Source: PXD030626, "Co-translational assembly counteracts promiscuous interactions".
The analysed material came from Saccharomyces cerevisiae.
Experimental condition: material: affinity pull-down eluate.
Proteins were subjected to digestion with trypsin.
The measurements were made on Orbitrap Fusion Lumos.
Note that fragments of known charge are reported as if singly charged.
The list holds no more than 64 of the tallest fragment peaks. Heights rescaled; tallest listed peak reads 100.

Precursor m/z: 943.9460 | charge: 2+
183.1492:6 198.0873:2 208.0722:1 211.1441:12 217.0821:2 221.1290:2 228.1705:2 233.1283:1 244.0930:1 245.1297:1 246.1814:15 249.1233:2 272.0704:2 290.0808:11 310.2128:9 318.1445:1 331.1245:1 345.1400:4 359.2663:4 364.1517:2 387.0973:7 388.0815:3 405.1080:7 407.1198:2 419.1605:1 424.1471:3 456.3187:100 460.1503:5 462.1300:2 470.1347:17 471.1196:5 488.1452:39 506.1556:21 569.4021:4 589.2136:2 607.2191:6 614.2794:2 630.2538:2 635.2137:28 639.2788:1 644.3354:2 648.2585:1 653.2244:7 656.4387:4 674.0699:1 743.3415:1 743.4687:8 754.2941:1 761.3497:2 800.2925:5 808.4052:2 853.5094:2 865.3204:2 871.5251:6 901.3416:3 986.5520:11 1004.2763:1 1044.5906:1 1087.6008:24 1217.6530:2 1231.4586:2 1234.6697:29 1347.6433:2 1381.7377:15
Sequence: [Formyl]-NM[Oxidation]DTFFTDQSSIPLVK (0.90)
Molecular formula: C83H127N19O29S | Mass error: +0.4 ppm | Explained intensity: 85% | Cleavages seen: 13 of 15 | Precursor neutral mass: 1885.877 Da | Order not fixed by the main ion series: N1-M2, V15-K16
Fragment ions: 183.1492 -> internal IP-CO; 211.1441 -> internal IP; 217.0821 -> internal DT; 221.1290 -> internal TF-CO; 228.1705 -> y2-H2O; 244.0930 -> internal DQ; 246.1814 -> y2; 249.1233 -> internal TF; 272.0704 -> b2-H2O; 290.0808 -> b2; 310.2128 -> internal PLV; 331.1245 -> internal DQS; 345.1400 -> internal TDQ; 359.2663 -> y3; 364.1517 -> internal DTF; 387.0973 -> b3-H2O; 388.0815 -> b3-NH3; 405.1080 -> b3; 456.3187 -> y4; 488.1452 -> b4-H2O; 506.1556 -> b4; 569.4021 -> y5; 635.2137 -> b5-H2O; 653.2244 -> b5; 656.4387 -> y6; 743.4687 -> y7; 800.2925 -> b6; 853.5094 -> y8-H2O; 871.5251 -> y8; 901.3416 -> b7; 986.5520 -> y9; 1087.6008 -> y10; 1217.6530 -> y11-NH3; 1231.4586 -> b10; 1234.6697 -> y11; 1381.7377 -> y12